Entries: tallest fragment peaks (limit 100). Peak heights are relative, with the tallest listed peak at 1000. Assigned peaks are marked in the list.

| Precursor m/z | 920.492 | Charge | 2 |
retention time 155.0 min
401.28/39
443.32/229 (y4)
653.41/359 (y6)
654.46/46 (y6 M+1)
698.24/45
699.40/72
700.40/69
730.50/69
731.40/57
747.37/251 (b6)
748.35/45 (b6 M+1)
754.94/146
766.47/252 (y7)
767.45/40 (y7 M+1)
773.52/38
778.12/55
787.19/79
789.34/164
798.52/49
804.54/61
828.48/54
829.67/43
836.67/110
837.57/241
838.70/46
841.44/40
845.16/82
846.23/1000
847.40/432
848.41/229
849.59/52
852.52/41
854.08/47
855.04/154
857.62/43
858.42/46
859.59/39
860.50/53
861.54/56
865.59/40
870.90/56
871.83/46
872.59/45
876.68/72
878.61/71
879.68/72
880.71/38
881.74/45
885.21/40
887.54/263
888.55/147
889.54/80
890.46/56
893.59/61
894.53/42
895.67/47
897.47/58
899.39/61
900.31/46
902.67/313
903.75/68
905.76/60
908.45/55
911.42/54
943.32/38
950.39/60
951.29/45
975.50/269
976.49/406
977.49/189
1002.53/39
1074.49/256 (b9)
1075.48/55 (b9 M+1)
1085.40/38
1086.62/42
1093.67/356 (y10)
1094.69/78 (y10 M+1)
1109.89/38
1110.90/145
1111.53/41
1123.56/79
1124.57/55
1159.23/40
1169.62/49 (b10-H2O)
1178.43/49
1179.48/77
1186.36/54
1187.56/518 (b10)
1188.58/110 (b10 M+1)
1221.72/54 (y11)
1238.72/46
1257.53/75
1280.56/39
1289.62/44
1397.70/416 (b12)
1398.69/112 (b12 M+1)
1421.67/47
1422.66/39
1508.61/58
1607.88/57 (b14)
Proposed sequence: FVDEQQPTEIPIPITL
How sure: strong, 90%
Formula: C85H134N18O27 | Monoisotopic mass: 1838.9666 Da | Intensity explained: 30% | From protein: T-cell immunomodulatory protein (ITFG1, Q8TB96) | Location: 319-334 | Observed mass: 1838.969 Da

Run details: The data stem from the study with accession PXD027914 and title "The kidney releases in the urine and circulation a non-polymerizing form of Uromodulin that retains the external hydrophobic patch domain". The sample was prepared from Homo sapiens. Conditions of this sample: method: Orbitrap Fusion Lumos, chymotrypsin digest, CID. Proteins were cut into peptides with chymotrypsin. Peptide fragmentation: CID. Fragment m/z values are accurate only to about 0.5.